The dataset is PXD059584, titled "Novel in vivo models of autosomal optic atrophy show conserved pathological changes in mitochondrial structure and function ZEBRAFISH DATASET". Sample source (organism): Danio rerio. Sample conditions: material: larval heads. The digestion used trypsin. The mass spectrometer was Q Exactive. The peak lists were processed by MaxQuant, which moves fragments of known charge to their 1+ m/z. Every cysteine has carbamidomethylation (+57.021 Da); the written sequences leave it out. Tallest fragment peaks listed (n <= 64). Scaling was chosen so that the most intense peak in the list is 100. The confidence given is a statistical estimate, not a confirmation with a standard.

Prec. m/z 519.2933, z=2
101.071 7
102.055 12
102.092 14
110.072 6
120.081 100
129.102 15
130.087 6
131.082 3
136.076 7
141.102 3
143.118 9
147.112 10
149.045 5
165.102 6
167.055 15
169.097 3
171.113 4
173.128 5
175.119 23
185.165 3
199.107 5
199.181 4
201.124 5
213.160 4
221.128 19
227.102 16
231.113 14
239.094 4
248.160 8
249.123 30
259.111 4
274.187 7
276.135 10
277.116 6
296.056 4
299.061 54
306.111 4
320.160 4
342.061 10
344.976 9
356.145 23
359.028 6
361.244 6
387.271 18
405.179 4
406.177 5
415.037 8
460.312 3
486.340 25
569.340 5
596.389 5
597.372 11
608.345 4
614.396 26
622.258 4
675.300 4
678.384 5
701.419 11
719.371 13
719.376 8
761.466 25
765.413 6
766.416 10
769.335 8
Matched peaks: 120.08 immonium F | 249.12 a_2 | 614.40 y_5 | 486.34 y_4 | 761.47 y_6 | 175.12 y_1 | 387.27 y_3 | 102.06 a_1 | 597.37 y_5-17 | 276.14 internal FQ | 274.19 y_2 | 101.07 immonium Q | 277.12 b_2 | 406.18 b_3-18 | 259.11 b_2-18 | 213.16 internal VI | 185.17 internal VI-28
Call: EFFQVIVR
Conf.: very strong, 99%
Next best: none
Mods: none
Monoisotopic mass: 1036.5706 Da
Mass error: +1.4 ppm
Share of listed intensity explained: 44%
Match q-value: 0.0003
Source protein: Probable serine carboxypeptidase CPVL (cpvl, Q7ZU43)
Organism: Danio rerio